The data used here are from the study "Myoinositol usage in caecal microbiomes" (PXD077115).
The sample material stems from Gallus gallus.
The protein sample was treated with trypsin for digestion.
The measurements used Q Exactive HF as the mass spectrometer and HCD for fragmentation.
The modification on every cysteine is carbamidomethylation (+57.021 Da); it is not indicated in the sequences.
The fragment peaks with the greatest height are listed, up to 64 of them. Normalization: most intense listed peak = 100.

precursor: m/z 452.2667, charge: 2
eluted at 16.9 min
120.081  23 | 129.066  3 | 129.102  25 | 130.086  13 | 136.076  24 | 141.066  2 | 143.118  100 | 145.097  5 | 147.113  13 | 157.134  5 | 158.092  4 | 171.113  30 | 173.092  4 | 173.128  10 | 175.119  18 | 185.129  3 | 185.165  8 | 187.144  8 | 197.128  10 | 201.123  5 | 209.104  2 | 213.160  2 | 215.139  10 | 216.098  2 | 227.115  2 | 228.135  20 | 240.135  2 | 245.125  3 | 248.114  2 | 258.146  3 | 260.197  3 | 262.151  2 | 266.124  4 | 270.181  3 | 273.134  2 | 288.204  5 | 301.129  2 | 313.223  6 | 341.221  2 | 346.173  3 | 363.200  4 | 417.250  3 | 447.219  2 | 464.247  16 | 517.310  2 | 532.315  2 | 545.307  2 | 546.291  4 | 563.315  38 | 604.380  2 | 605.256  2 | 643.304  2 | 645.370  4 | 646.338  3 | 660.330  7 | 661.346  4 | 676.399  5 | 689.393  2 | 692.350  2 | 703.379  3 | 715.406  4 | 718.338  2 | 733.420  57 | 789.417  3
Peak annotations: 175.119 y1 +R; 262.151 y2 +S; 363.200 y3 +T; 464.247 y4 +T; 563.315 y5 +V; 676.399 y6 +I; 733.420 y7 +G; 171.113 b2 +AV; 228.135 b3 +G; 341.221 b4 +I; 158.092 y1-NH3; 245.125 y2-NH3; 346.173 y3-NH3; 447.219 y4-NH3; 545.307 y5-H2O; 546.291 y5-NH3; 715.406 y7-H2O; 143.118 a2; 313.223 a4; 173.128 int. VT-CO; 185.165 int. IV-CO; 201.123 int. VT; 213.160 int. IV; 270.181 int. VGI
Possible identities: {"AVGIVTTSR": "99%"}
Molecular formula: C38H70N12O13; Calculated mass: 902.5185 Da; Explained intensity: 61%; Backbone bonds with an ion: 7 of 8; Protein's organism: Gallus gallus; Order not fixed by the main ion series: A1-V2